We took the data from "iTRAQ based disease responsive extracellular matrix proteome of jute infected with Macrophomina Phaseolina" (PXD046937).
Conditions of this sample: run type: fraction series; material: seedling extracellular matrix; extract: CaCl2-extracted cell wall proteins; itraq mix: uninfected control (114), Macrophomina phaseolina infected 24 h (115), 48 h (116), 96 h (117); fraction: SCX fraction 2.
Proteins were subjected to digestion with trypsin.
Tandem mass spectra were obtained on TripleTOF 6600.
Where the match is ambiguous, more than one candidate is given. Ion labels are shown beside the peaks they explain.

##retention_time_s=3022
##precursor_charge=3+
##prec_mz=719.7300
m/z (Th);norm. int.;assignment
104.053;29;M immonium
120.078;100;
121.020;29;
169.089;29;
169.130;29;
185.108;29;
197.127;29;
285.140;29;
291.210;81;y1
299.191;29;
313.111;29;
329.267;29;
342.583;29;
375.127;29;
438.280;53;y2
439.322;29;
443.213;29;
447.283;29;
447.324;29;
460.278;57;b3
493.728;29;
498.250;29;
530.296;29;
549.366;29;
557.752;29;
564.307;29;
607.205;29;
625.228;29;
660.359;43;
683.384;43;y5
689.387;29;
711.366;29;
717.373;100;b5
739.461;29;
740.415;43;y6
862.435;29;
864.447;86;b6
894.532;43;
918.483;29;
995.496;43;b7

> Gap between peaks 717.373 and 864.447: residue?
The spacing comes out at 147.074. That corresponds to phenylalanine (F), residue mass 147.068.

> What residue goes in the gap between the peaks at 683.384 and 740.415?
Peak-to-peak difference 57.031; matches glycine (G), residue mass 57.021.

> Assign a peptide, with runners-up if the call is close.
(itraq4)-LAMQEFMILPVGASSFK(itraq4)
Certainty: very strong, 99%
Other contenders: none found

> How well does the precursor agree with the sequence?
+3.0 ppm, based on a calculated m/z of 719.7279.

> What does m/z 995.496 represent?
That peak, m/z 995.496, is b7: the first 7 residues (LAMQEFM), charge 1+.